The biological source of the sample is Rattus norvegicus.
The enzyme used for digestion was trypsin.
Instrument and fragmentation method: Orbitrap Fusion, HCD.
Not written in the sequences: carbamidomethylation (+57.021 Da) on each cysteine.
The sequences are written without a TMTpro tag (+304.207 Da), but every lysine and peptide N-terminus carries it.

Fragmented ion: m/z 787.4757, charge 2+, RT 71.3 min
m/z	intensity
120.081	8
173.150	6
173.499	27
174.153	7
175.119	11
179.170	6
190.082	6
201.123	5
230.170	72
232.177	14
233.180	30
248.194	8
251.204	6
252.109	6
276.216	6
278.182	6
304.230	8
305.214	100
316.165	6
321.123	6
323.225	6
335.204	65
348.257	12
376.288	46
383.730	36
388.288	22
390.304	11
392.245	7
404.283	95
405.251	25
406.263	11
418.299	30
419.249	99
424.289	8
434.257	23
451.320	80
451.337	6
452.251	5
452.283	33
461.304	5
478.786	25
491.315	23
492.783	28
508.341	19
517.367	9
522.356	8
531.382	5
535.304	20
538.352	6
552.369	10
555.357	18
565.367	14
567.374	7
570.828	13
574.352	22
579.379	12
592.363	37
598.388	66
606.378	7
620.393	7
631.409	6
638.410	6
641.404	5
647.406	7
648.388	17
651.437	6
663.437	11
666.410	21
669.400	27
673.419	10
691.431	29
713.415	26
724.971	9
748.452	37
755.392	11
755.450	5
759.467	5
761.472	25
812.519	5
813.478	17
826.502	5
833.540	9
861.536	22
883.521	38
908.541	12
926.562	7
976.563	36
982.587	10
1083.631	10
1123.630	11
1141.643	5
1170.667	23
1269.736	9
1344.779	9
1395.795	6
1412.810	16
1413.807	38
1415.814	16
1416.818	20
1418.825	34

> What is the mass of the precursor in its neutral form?
Neutral mass = 2 × (m/z − 1.00728) = 1572.937 Da.

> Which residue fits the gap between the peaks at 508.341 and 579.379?
Gap: 71.038 | Match: alanine (A) | Residue mass: 71.037

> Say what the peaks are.
451.320 [y1 +K], 508.341 [y2 +G], 579.379 [y3 +A], 666.410 [y4 +S], 813.478 [y5 +F], 926.562 [y6 +L], 434.257 [b1 +E], 535.304 [b2 +T], 648.388 [b3 +L], 761.472 [b4 +L], 908.541 [b5 +F], 1123.630 [b8 +SAG], 491.315 [y2-NH3], 406.263 [a1], 620.393 [a3], 120.081 [imm F], 305.214 [intact tag]

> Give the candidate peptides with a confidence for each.
ETLLFSAGK
Probability correct: 0.99

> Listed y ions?
y1, y2, y3, y4, y5 and y6.